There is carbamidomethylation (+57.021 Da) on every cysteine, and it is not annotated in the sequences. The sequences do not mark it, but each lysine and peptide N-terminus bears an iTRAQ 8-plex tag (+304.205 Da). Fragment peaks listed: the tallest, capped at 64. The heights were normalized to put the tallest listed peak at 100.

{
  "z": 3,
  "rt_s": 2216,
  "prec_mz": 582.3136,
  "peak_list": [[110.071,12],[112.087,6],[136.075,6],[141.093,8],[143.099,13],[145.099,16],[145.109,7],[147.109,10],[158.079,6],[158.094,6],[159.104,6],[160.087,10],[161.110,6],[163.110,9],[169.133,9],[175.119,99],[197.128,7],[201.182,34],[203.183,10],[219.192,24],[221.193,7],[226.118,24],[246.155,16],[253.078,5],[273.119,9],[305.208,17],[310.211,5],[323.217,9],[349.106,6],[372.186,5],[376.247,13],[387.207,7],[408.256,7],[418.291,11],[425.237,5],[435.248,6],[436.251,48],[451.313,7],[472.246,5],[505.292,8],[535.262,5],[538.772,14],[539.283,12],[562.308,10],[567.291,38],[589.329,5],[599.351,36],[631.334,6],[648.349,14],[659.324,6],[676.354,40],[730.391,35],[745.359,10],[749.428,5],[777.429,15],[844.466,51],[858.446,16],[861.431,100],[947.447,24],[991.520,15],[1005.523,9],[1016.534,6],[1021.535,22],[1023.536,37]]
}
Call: AEGNPQPVISWSR - 99%
Formula: C70[13C]7H121N22[15N]O23
Calculated monoisotopic mass: 1743.9211 Da
Precursor mass error: -1.2 ppm
Bonds covered: 8 of 12
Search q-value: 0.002
Source protein: Putative neural cell adhesion molecule 1 (C7M84_004179, A0A3R7QFI5)
Residues: 180-192
Taxon: Penaeus vannamei
Marked peaks: 112.087 (imm. R-NH3), 158.094 (y1-NH3), 175.119 (y1), 310.211 (internal PVI), 376.247 (b1), 505.292 (b2), 535.262 (y4), 562.308 (b3), 648.349 (y5), 659.324 (b4-NH3), 676.354 (b4), 730.391 (y6-NH3), 844.466 (y7)

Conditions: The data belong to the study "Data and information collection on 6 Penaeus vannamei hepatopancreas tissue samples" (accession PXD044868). Taxonomy: Penaeus vannamei. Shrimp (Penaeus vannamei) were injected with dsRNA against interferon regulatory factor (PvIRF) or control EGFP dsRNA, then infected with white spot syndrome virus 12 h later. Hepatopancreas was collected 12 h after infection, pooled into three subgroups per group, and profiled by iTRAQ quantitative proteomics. Recorded for this sample: material: hepatopancreas; treatment: white spot syndrome virus infection; time: 12 h post infection. Proteins were cut into peptides with trypsin. Instrument of acquisition: Q Exactive HF.